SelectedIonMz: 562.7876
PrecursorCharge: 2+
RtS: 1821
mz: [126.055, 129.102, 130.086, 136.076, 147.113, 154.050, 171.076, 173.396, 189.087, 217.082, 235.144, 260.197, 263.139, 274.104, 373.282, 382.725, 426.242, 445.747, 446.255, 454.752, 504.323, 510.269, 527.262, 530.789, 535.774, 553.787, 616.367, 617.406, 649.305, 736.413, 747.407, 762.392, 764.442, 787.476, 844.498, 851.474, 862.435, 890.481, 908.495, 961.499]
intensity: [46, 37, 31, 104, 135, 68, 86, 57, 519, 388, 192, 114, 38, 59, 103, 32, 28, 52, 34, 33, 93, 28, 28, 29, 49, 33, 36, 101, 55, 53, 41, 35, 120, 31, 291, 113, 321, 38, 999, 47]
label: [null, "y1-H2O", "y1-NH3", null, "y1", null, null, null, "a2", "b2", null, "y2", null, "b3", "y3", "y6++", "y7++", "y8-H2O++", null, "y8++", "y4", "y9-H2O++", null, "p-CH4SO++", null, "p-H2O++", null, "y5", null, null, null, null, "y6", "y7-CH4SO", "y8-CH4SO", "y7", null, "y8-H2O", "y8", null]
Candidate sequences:
#1 SEGSM[Oxidation]LMLLK: 99%
PTMs: oxidation on M5
Elemental formula: C47H85N11O16S2
Monoisotopic mass: 1123.5617 Da
Mass error: -1.0 ppm
Intensity explained: 73%
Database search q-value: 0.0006

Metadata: The sample material stems from Ferrimicrobium acidiphilum DSM 19497. Sample conditions: run type: fraction series; strain: DSM 19497; material: cells; fraction: basic reverse phase fraction 08. Digestion enzyme: trypsin. Note that the data were acquired on Orbitrap Fusion with HCD fragmentation.